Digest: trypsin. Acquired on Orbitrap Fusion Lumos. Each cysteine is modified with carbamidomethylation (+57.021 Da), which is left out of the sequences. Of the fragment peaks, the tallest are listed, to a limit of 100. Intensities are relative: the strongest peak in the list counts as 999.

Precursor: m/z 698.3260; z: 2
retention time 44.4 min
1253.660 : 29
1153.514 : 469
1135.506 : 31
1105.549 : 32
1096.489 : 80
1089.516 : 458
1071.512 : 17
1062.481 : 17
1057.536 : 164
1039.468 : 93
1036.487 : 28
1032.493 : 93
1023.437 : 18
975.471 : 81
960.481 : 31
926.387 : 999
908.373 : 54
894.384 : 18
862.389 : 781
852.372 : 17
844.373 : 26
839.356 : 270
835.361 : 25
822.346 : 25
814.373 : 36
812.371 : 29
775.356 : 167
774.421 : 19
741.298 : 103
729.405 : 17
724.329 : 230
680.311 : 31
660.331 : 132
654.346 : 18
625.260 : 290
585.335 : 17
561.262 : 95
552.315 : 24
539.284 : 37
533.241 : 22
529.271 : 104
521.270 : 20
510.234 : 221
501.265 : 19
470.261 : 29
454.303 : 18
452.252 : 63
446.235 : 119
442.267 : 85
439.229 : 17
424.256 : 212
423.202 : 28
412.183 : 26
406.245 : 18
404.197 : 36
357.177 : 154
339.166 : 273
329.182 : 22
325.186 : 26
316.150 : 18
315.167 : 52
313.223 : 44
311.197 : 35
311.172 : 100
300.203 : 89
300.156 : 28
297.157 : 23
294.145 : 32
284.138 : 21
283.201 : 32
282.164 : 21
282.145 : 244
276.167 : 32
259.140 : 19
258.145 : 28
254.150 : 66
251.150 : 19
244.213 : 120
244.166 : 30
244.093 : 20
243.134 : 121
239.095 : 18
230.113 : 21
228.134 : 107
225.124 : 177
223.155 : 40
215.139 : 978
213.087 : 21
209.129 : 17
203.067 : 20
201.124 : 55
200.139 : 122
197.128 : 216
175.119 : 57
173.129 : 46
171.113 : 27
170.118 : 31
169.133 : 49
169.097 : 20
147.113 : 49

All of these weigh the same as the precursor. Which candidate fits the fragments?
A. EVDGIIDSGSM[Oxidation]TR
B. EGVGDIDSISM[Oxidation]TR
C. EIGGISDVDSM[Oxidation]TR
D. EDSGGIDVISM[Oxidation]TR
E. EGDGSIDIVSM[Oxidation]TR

The answer is EIGGISDVDSM[Oxidation]TR, option C. Counting the matched b and y ions gives 4 for A, 4 for B, 15 for C, 4 for D and 4 for E.

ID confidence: near certain
Assignments: y1 (175.119), y2 (276.167), y3 (423.202), y4 (510.234), y5 (625.260), y6 (724.329), y7 (839.356), y8 (926.387), y9 (1039.468), y10 (1096.489), y11 (1153.514), b2 (243.134), b3 (300.156), b4 (357.177), b5 (470.261), y2-NH3 (259.140), y4-CH4SO (446.235), y5-CH4SO (561.262), y6-CH4SO (660.331), y7-CH4SO (775.356), y8-CH4SO (862.389), y8-H2O (908.373), y9-CH4SO (975.471), y10-CH4SO (1032.493), y11-CH4SO (1089.516), y11-H2O (1135.506), b2-H2O (225.124), b3-H2O (282.145), b4-H2O (339.166), b5-H2O (452.252), b6-H2O (539.284), a2 (215.139), a4 (329.182), a5 (442.267), IG internal (171.113), IS-CO internal (173.129), IS internal (201.124), SD internal (203.067), IGG internal (228.134), GIS internal (258.145), GGIS internal (315.167), ISD internal (316.150)